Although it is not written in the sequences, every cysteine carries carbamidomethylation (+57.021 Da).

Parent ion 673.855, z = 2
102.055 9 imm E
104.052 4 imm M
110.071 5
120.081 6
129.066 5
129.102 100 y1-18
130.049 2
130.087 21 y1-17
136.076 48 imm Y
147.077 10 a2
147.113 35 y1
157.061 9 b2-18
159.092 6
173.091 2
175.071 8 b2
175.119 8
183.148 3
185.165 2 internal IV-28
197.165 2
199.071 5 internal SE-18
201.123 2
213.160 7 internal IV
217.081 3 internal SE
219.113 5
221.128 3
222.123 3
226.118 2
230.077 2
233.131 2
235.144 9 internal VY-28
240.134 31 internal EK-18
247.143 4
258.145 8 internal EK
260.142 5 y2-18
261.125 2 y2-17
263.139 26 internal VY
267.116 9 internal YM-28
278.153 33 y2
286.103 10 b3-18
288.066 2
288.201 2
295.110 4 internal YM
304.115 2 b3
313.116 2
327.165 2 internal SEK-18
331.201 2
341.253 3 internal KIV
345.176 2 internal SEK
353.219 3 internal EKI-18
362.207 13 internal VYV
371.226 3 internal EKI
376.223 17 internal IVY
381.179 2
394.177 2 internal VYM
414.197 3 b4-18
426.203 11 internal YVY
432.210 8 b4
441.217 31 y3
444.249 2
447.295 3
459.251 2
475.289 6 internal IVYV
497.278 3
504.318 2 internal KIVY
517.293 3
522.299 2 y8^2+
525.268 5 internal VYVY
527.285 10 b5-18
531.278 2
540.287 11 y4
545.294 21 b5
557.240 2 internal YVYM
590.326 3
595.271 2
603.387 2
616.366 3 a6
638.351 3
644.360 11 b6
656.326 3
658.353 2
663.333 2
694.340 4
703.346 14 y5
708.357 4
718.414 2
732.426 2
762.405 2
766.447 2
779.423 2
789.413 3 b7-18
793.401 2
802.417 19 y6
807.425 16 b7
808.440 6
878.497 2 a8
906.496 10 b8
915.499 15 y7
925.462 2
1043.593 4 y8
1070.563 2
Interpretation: SSEKIVYVYMK
Probability correct: 99%
Close rivals: none in contention
Mods: none
Molecular formula: C62H99N13O18S
Calculated mass: 1345.6952 Da
Intensity explained: 83%
Bonds covered: 9 of 10
Measured neutral mass: 1345.695 Da
Residues the ladder does not order: none

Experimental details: Experimental condition: run type: standard. How were the ions fragmented? By HCD. These are synthetic peptides, not a digest.